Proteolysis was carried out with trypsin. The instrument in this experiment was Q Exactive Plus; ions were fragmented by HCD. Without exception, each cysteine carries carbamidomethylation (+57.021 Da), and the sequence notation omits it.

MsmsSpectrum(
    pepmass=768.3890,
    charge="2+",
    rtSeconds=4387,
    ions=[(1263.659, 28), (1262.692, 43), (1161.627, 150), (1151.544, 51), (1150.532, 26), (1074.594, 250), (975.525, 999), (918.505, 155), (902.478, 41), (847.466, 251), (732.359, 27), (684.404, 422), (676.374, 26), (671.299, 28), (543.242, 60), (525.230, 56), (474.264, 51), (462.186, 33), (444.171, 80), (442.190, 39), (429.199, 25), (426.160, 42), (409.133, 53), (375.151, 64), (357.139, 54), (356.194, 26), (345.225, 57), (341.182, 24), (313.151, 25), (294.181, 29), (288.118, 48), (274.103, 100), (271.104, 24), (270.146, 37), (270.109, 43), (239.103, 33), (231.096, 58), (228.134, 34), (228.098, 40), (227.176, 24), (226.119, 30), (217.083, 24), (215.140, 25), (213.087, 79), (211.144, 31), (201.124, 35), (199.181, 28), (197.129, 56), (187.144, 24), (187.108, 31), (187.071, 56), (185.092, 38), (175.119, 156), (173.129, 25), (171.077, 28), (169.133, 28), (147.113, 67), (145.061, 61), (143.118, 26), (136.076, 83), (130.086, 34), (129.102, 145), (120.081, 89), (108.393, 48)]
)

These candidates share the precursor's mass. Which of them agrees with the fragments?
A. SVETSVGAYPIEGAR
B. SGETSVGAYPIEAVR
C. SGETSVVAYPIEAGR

SGETSVGAYPIEAVR, option B. b and y ions with a match: 2 for A, 13 for B and 9 for C.

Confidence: near certain, 99%
Identified fragments: y1 at 175.119; y3 at 345.225; y4 at 474.264; y6 at 684.404; y7 at 847.466; y8 at 918.505; y9 at 975.525; y10 at 1074.594; y11 at 1161.627; b2 at 145.061; b3 at 274.103; b4 at 375.151; b5 at 462.186; b4-H2O at 357.139; b5-H2O at 444.171; b6-H2O at 543.242; b8-H2O at 671.299; int GE at 187.071; int SV at 187.108; int PI at 211.144; int ET-H2O at 213.087; int VGA at 228.134; int ET at 231.096; int GET-H2O at 270.109; int GET at 288.118; imm. Y at 136.076